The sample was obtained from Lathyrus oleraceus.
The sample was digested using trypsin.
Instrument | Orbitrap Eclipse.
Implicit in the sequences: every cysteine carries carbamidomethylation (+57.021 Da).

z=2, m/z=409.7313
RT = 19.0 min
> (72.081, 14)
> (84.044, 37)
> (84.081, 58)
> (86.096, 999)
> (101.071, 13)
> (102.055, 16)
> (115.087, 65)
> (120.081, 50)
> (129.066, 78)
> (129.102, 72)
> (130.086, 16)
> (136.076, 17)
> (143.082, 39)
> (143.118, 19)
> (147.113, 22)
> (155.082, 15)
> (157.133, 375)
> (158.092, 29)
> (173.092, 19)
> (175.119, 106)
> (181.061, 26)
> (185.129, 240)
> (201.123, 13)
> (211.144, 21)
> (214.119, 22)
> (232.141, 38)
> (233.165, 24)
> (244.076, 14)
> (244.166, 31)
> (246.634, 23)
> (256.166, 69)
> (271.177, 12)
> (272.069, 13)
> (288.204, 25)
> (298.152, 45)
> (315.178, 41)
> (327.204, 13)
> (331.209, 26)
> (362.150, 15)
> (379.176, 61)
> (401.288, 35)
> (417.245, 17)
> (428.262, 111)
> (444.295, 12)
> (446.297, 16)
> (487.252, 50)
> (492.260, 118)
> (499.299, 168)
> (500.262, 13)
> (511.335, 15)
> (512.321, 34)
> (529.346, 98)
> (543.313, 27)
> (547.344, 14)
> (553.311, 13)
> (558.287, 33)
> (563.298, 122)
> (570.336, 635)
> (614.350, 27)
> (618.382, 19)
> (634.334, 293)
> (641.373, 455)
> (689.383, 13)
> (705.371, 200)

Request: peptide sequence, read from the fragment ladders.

In neutral form, the 2+ precursor at m/z 409.7313 has a mass of 817.448 Da.

Start at 19.018 (water plus a proton) and follow the y series from the C-terminus:
y1 175.119: +156.101 = R
y2 232.141: +57.022 = G
y3 379.176: +147.035 = M(+15.99)
y4 492.260: +113.084 = L/I
y5 563.298: +71.038 = A
y6 634.334: +71.036 = A
y7 705.371: +71.037 = A
Intact peptide (MH+) less the final y ion: 113.08 = L/I

b ladder from the N-terminus, baseline proton = 1.007:
b2 185.129: +184.122 = a gap, perhaps A + L/I
b3 256.166: +71.037 = A
b4 327.204: +71.038 = A

The peptide matched here is IAAALM(ox)GR; its mass is calculated as 817.448 Da. The masses do not tell L from I, so that choice is not read from the ladders.

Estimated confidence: 99%
Peak assignments: 175.119 = y1, 232.141 = y2, 379.176 = y3, 492.260 = y4, 246.634 = y4^2+, 563.298 = y5, 634.334 = y6, 705.371 = y7, 185.129 = b2, 256.166 = b3, 327.204 = b4, 158.092 = y1-NH3, 315.178 = y3-CH4SO, 362.150 = y3-NH3, 428.262 = y4-CH4SO, 499.299 = y5-CH4SO, 570.336 = y6-CH4SO, 641.373 = y7-CH4SO, 157.133 = a2, 115.087 = internal AA-CO, 143.082 = internal AA, 214.119 = internal AAA, 86.096 = imm(L/I)